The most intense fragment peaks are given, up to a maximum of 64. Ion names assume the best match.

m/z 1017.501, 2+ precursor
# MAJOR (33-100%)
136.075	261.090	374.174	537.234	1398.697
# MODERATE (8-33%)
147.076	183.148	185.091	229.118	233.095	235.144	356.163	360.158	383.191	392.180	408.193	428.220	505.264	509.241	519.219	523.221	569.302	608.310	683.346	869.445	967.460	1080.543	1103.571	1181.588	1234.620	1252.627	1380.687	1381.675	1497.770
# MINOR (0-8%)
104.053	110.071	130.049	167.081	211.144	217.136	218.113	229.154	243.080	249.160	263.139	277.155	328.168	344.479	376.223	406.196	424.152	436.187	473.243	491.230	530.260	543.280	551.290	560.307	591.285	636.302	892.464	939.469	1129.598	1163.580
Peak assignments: [(104.053, "immonium M"), (110.071, "immonium H"), (130.049, "y1-NH3"), (136.075, "immonium Y"), (147.076, "y1"), (218.113, "y2"), (229.118, "internal-DL"), (233.095, "a2"), (235.144, "internal-YV-CO"), (243.080, "b2-H2O"), (249.160, "internal-IY-CO"), (261.090, "b2"), (263.139, "internal-YV"), (277.155, "internal-IY"), (356.163, "b3-H2O"), (374.174, "b3"), (376.223, "internal-IYV"), (383.191, "internal-PGDL"), (408.193, "internal-MIY"), (509.241, "a4"), (530.260, "internal-PGDLF"), (537.234, "b4"), (551.290, "y5-H2O"), (569.302, "y5"), (608.310, "a5"), (636.302, "b5"), (683.346, "y6"), (869.445, "y8"), (1129.598, "y10"), (1380.687, "y13-H2O"), (1381.675, "y13-NH3"), (1398.697, "y13"), (1497.770, "y14")]
Sequence: EMIYVPGDLFSVNHLTAQ (almost certain)
Molecular formula: C92H140N22O28S | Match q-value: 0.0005 | Protein match: Phosphatidylserine decarboxylase proenzyme (psd, P0A8K3) | Measured neutral mass: 2032.987 Da | Peptide ends: one end was not made by the enzyme

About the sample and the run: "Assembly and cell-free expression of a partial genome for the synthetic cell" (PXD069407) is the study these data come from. Sample details: material: cell-free expression reaction (PURE system); time: 16 h at 37 °C; extract: tryptic digest. Cleavage enzyme: trypsin. Data were collected on Q Exactive.